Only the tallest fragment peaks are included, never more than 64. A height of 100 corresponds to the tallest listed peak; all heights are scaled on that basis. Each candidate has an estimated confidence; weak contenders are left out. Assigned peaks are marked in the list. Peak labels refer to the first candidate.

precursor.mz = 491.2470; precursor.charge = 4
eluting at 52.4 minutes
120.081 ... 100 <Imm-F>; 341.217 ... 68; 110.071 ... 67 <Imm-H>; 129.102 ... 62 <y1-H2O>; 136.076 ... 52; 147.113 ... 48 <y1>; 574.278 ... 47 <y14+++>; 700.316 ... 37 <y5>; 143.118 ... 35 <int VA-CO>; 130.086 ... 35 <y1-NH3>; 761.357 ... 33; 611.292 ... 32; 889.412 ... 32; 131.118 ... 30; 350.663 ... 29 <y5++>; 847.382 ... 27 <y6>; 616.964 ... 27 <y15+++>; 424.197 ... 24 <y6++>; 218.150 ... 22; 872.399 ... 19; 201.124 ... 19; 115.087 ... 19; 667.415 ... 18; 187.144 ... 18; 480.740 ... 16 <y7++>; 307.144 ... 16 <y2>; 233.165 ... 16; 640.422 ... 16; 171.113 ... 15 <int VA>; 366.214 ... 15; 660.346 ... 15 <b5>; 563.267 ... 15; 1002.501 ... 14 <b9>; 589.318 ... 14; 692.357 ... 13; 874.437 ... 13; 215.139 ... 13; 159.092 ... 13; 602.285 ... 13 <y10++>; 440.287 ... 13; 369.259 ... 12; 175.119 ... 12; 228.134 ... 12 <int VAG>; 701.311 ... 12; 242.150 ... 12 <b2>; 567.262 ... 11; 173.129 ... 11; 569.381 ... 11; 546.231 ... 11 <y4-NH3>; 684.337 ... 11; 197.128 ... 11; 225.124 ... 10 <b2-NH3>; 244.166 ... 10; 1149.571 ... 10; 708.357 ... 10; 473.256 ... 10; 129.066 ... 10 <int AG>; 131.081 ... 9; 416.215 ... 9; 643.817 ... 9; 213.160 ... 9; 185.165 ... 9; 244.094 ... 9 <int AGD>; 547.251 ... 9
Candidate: LQFRDVAGDIFHQQC[+57.0215]K - high, 99%
PTMs: carbamidomethylation on C15
Cleavages seen: 9 of 15
From protein: Glucose-6-phosphate 1-dehydrogenase X (G6pdx, Q00612)
Residues: 371-386
Taxon: Mus musculus
Observed mass: 1960.959 Da

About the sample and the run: Species listed for the study: Homo sapiens and Mus musculus. Sample details: strain: C57BL/6; material: cerebellum; genotype: wild type; extract: whole tissue lysate (8 M urea); method: Orbitrap Exploris 480. Cleaved with trypsin. Fragmentation | HCD.